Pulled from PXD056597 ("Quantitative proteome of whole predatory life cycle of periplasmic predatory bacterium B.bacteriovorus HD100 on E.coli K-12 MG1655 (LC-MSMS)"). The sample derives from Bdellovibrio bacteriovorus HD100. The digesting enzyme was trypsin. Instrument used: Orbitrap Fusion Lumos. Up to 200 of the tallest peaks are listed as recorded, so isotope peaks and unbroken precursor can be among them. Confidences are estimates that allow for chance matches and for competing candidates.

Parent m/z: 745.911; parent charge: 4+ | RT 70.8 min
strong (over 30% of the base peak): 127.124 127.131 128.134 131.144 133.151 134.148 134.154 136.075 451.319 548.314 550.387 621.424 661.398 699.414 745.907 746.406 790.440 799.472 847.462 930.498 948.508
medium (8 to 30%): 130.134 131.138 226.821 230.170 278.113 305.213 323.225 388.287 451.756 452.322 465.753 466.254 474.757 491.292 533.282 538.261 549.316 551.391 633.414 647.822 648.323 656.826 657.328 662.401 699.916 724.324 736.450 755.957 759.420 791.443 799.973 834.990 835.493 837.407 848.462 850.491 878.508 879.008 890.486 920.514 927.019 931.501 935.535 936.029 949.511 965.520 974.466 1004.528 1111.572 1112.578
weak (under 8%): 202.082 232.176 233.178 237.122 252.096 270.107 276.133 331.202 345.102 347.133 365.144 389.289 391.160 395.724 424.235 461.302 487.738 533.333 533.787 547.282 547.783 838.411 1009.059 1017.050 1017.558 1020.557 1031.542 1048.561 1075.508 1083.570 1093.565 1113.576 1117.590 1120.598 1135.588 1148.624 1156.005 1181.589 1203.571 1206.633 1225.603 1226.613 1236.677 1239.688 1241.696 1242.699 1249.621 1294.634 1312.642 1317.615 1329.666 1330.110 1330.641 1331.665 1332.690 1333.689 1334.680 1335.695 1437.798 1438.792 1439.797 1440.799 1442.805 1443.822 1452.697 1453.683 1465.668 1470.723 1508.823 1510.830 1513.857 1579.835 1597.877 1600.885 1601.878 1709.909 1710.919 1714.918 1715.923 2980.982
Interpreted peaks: y1 +K(tmtpro) 451.319, y2 +V 550.387, y3 +A 621.424, y4 +D 736.450, y5 +N 850.491, y6 +D 965.520, y7++ +K(tmtpro) 699.414, y8++ +L 755.957, y9++ +S 799.472, y10++ +A 834.990, y11++ +S 878.508, y12++ +N 935.535, y13++ +Y 1017.050, b1 +(tmtpro)-W 491.292, b2 +G 548.314, b3 +L 661.398, b4 +E 790.440, b5 +G 847.462, b6 +T 948.508, b7 +Y 1111.572, b8 +N 1225.603, b9 +S 1312.642, b11 +AS 1470.723, y12-NH3++ 927.019, b6-H2O 930.498, b7-H2O 1093.565, b9-H2O 1294.634, b11-H2O 1452.697, b11-NH3 1453.683, a6 920.514, a7 1083.570, p++++ 745.907, internal-NS 202.082, internal-YN 278.113, internal-DND 345.102, internal-YNS-H2O 347.133, internal-YNS 365.144, immonium Y 136.075, cleaved tag 305.213, reporter ion 127.124, reporter ion 127.131, reporter ion 128.134, reporter ion 130.134, reporter ion 131.138, reporter ion 131.144, reporter ion 133.151, reporter ion 134.148, reporter ion 134.154, y1 isotope 452.322, b2 isotope 549.316, y2 isotope 551.391, b3 isotope 662.401, y7++ isotope 699.916, b4 isotope 791.443, y9++ isotope 799.973, y10++ isotope 835.493, b5 isotope 848.462, y11++ isotope 879.008, b6-H2O isotope 931.501, y12++ isotope 936.029, b6 isotope 949.511, y13++ isotope 1017.558, b7 isotope 1112.578, b7 2nd isotope 1113.576, b8 isotope 1226.613
Candidates, best first:
#1 (tmtpro)-WGLEGTYNSASLK(tmtpro)DNDAVK(tmtpro), probability 0.99
Cleavages seen: 18 of 18 | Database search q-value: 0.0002 | Protein's organism: Bdellovibrio bacteriovorus | Observed mass: 2979.615 Da | Order not fixed by the main ion series: none